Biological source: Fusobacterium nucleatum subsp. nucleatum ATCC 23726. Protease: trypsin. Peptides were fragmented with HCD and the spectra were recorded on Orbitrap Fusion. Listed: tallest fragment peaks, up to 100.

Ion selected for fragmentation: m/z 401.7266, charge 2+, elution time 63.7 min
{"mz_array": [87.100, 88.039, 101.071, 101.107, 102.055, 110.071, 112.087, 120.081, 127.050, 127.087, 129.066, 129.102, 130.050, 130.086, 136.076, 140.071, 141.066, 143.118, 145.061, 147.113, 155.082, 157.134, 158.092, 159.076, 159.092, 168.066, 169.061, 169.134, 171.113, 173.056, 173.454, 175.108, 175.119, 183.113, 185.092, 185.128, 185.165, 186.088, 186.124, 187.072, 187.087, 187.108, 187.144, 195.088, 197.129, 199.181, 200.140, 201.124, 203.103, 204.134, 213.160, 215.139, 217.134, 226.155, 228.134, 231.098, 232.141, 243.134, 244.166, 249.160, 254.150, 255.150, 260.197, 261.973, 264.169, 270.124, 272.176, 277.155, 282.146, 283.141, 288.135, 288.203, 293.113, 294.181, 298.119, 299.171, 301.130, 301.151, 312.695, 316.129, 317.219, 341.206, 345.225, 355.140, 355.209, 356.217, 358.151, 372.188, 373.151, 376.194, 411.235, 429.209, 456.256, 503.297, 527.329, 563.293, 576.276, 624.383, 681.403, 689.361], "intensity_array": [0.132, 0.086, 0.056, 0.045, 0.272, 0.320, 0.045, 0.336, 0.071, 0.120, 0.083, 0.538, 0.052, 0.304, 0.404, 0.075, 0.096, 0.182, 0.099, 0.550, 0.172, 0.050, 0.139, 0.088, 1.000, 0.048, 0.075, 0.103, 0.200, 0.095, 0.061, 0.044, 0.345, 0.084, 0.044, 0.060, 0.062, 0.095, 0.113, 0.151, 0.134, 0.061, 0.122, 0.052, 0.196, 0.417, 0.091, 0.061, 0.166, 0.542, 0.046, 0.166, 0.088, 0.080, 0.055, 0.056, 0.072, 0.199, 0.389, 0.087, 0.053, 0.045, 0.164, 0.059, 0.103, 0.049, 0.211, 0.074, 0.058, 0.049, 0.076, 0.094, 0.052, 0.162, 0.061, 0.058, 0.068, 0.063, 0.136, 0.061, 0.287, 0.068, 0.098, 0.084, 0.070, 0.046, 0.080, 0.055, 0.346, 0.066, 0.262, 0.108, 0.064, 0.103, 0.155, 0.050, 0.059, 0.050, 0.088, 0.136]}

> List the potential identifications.
LGEWIGK
Match confidence: high
Close rivals: none in contention

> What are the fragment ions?
159.092  immonium W
147.113  y1+
204.134  y2+
129.102  y1-H2O+
373.151  internal-GEW
130.086  y1-NH3+
317.219  y3+
102.055  immonium E
171.113  b2+
143.118  a2+
689.361  y6+
186.124  y2-H2O+
503.297  y4+
355.140  internal-GEW-H2O
187.108  y2-NH3+
282.146  b3-H2O+
101.107  immonium K

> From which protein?
Cytokinin riboside 5'-monophosphate phosphoribohydrolase (HMPREF0397_2071, D5RFT6), residues 27 to 33.

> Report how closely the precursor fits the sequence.
Computed m/z 401.7265, giving +0.2 ppm error.

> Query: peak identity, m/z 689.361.
Assignment for m/z 689.361: y6+, i.e. the last 6 residues (GEWIGK), charge 1+.